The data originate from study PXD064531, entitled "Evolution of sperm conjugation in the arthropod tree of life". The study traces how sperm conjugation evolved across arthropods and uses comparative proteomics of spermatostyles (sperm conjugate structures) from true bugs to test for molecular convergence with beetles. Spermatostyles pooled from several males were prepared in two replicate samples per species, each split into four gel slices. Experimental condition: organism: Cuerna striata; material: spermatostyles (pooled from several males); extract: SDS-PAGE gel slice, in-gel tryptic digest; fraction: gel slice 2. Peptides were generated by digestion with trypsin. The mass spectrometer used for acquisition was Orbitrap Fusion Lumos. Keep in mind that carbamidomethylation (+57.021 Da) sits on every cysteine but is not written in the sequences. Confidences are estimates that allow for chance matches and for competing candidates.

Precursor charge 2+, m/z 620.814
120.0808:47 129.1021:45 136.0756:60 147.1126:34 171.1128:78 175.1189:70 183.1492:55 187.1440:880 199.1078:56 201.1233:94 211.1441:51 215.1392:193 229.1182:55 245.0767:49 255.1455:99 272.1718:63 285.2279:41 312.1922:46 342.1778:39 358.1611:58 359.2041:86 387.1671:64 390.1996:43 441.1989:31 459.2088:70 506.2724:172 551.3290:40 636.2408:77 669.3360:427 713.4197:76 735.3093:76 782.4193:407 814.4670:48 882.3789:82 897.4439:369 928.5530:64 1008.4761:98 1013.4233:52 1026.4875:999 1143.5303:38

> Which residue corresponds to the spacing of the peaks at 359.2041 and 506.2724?
The distance between the peaks is 147.0683, which fits the residue mass of phenylalanine (F), 147.0684.

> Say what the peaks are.
120.0808 -> immonium F | 136.0756 -> immonium Y | 175.1189 -> y1 | 187.1440 -> a2 | 201.1233 -> int(DI-CO) | 215.1392 -> b2 | 229.1182 -> int(DI) | 245.0767 -> int(ED) | 255.1455 -> y2-NH3 | 272.1718 -> y2 | 342.1778 -> y3-NH3 | 358.1611 -> int(IED) | 359.2041 -> y3 | 441.1989 -> b4-H2O | 459.2088 -> b4 | 506.2724 -> y4 | 669.3360 -> y5 | 782.4193 -> y6 | 897.4439 -> y7 | 1008.4761 -> y8-H2O | 1026.4875 -> y8

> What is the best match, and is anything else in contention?
TIEDIYFSPR 0.99
Looks chimeric with: TPIITPLINEK, 2+, precursor 619.87. Ions: 147.1126 -> y1 | 199.1078 -> b2 | 312.1922 -> b3 | 390.1996 -> y3 | 713.4197 -> y6 | 814.4670 -> y7